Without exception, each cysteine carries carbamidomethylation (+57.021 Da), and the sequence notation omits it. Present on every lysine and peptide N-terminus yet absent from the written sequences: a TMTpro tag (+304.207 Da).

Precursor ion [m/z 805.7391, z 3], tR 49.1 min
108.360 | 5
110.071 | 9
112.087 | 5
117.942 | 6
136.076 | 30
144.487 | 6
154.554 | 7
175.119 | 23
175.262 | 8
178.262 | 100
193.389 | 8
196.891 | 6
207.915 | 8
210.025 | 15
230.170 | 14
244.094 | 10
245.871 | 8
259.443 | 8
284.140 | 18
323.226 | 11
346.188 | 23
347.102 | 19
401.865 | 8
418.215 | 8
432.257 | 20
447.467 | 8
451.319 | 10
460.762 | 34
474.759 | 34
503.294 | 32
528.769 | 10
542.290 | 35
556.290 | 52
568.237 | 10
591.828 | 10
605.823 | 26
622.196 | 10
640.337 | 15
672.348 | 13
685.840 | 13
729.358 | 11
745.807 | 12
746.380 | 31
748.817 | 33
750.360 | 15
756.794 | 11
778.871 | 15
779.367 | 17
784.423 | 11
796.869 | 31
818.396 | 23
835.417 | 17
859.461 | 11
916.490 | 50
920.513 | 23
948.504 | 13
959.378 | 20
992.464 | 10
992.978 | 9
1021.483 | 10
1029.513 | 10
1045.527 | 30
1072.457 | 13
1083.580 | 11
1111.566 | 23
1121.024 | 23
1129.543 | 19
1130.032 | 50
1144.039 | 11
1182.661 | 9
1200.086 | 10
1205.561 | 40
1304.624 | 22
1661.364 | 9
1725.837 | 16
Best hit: RDDSGIYVCEGINEAGISR
Confidence: almost certain, 99%
Modified residues: only the fixed ones
Theoretical neutral mass: 2414.1821 Da
Intensity explained: 48%
Bonds covered: 12 of 18
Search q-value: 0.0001
Protein match: Vascular cell adhesion protein 1 (Vcam1, P29533)
Location: 571-589
Order taken from the database: R1-D3, S4-G5, N13-E14, G16-S18
Ion assignments: y1 at 175.119 | y4 at 432.257 | y5 at 503.294 | y7 at 746.380 | y8 at 859.461 | y9 at 916.490 | y10 at 1045.527 | y11 at 1205.561 | y12 at 1304.624 | b3++ at 346.188 | b5 at 835.417 | b5++ at 418.215 | b6 at 948.504 | b6++ at 474.759 | b7 at 1111.566 | b7++ at 556.290 | b8++ at 605.823 | b9++ at 685.840 | b10++ at 750.360 | b11++ at 778.871 | b15++ at 992.464 | y7-NH3 at 729.358 | b5-NH3 at 818.396 | a6 at 920.513 | a7 at 1083.580 | NE internal at 244.094 | CEG internal at 347.102 | R-NH3 immonium at 112.087 | Y immonium at 136.076 | b11++ 13C at 779.367

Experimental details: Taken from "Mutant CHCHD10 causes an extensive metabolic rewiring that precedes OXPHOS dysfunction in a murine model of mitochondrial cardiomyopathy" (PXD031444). Taxonomy: Mus musculus. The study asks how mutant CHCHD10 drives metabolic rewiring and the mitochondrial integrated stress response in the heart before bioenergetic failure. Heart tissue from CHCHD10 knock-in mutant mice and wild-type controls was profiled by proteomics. Experimental condition: material: heart. Cleaved with trypsin. Spectra were acquired by HCD fragmentation; the instrument was Orbitrap Fusion Lumos.